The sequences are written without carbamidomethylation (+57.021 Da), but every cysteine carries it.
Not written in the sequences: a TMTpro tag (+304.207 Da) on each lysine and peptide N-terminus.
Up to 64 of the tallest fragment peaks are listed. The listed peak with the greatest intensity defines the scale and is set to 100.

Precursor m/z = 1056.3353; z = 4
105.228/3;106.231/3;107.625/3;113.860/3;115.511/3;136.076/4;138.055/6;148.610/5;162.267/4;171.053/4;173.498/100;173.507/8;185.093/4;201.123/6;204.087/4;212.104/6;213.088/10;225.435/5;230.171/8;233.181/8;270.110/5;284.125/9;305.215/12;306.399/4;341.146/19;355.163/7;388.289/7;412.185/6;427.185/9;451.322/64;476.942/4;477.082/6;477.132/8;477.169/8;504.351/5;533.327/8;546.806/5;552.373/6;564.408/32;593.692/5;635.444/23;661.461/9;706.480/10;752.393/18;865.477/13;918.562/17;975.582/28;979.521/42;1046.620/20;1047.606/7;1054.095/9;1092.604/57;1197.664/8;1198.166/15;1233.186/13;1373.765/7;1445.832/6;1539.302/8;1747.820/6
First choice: QGFDLNIPGGEIDTSLKAPDVDVSVAGPDAALK (0.90)
Modified residues: only the fixed ones; Formula: C169[13C]21H308N40[15N]6O60; Monoisotopic mass: 4221.2991 Da; Error: +3.1 ppm; Protein: AHNAK nucleoprotein (Ahnak, E9Q616); Location: 4820-4852
Marked peaks: {"185.093": "internal PD-28", "201.123": "internal SL", "212.104": "internal PGG", "213.088": "internal PD", "270.110": "internal GPD", "284.125": "internal APD", "305.215": "whole tag", "341.146": "internal PGGE", "355.163": "internal PDAA", "427.185": "internal PDVD", "451.322": "y1", "504.351": "internal KA", "564.408": "y2", "635.444": "y3", "706.480": "y4", "752.393": "b4", "865.477": "b5", "918.562": "y6", "975.582": "y7", "979.521": "b6", "1046.620": "y8", "1092.604": "b7", "1197.664": "b17^2", "1198.166": "b17^2 M+1", "1233.186": "b18^2"}

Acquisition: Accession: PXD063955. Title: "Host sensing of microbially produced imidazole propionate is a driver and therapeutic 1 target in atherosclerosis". The sample is from Mus musculus. Peptides were produced with trypsin as the protease. MS/MS on Orbitrap Fusion, fragmentation by HCD.